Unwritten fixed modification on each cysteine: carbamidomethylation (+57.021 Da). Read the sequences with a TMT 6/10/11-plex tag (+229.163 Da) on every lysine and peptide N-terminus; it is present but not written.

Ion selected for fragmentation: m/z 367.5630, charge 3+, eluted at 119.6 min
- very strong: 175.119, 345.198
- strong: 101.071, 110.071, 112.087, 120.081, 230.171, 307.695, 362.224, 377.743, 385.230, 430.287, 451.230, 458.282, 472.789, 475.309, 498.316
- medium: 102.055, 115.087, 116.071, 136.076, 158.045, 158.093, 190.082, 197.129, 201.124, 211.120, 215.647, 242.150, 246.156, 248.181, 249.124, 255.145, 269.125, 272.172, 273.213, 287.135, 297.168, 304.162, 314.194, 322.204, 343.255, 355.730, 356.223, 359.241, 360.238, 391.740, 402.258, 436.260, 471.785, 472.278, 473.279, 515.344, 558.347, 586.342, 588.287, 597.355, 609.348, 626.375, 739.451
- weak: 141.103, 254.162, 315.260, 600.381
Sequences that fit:
- DIQLARR - confident
Formula: C44[13C]4H86N15[15N]O13; Theoretical neutral mass: 1099.6665 Da; Share of listed intensity explained: 45%; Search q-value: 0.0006; Observed mass: 1099.667 Da; Stretches of unproven order: A5-R6
Identified fragments: 101.071 -> Imm-Q, 112.087 -> Imm-R-NH3, 158.093 -> y(1)-NH3, 175.119 -> y(1), 230.171 -> intact tag, 314.194 -> y(2)-NH3, 322.204 -> y(5)^2+, 345.198 -> b(1), 385.230 -> y(3)-NH3, 402.258 -> y(3), 430.287 -> a(2), 458.282 -> b(2), 498.316 -> y(4)-NH3, 515.344 -> y(4), 558.347 -> a(3), 586.342 -> b(3), 626.375 -> y(5)-NH3, 739.451 -> y(6)-NH3

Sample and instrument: Sample organism: Mus musculus. The sample: strain: C3H/10T1/2; material: cell lysate; extract: 4xS1m aptamer RNA pulldown, RNase A eluate. Enzymatic digestion was performed using trypsin. The mass spectrometer used was LTQ Orbitrap Elite, with HCD as the fragmentation method.